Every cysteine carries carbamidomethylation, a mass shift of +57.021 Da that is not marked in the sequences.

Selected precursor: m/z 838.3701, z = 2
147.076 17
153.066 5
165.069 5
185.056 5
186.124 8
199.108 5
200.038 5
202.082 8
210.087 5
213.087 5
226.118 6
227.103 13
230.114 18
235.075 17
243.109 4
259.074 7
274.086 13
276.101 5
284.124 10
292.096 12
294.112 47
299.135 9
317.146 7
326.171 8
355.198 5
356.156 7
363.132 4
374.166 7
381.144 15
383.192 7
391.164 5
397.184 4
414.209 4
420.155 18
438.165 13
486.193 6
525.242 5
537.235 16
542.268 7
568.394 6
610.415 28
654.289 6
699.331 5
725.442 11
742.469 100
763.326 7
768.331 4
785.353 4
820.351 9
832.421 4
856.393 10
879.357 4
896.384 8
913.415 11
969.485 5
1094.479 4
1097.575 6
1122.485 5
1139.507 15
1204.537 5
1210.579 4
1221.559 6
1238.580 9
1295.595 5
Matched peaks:
| m/z | ion |
|---|---|
| 147.076 | y1+ |
| 186.124 | b2+ |
| 226.118 | int(AGP) |
| 230.114 | y2-CH4SO+ |
| 243.109 | int(NAG) |
| 274.086 | int(GSM[Oxidation]-H2O) |
| 276.101 | y2-H2O+ |
| 284.124 | int(GPE) |
| 292.096 | int(GSM[Oxidation]) |
| 294.112 | y2+ |
| 317.146 | y3-CH4SO+ |
| 326.171 | int(PEV) |
| 363.132 | y3-H2O+ |
| 374.166 | y4-CH4SO+ |
| 381.144 | y3+ |
| 383.192 | int(GPEV) |
| 391.164 | int(VGSM[Oxidation]) |
| 397.184 | b4-NH3+ |
| 414.209 | b4+ |
| 420.155 | y4-H2O+ |
| 438.165 | y4+ |
| 486.193 | int(NNQE) |
| 525.242 | b5-NH3+ |
| 537.235 | y5+ |
| 542.268 | b5+ |
| 654.289 | b6-NH3+ |
| 699.331 | y7-CH4SO+ |
| 763.326 | y7+ |
| 768.331 | b7-NH3+ |
| 785.353 | b7+ |
| 820.351 | y8+ |
| 856.393 | b8+ |
| 896.384 | b9-NH3+ |
| 913.415 | b9+ |
| 1122.485 | b11-NH3+ |
| 1139.507 | b11+ |
| 1210.579 | a12+ |
| 1221.559 | b12-NH3+ |
| 1238.580 | b12+ |
| 1295.595 | b13+ |
Candidate: GKNNQENAGPEVGSM[Oxidation]Q
Chance of being right: 99%
PTMs: oxidation on M15
Elemental formula: C65H106N22O28S
Error: -0.7 ppm
Bond coverage: 11 of 15
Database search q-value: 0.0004
Protein match: Nematode Specific Peptide family (nsph-2, Q94401)
Taxon: Caenorhabditis elegans
Precursor neutral mass: 1674.726 Da
Termini: one end was not made by the enzyme
Residues the ladder does not order: G1-K2, E6-N7, P10-E11

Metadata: Material from Caenorhabditis elegans was analysed. The digestion used chymotrypsin.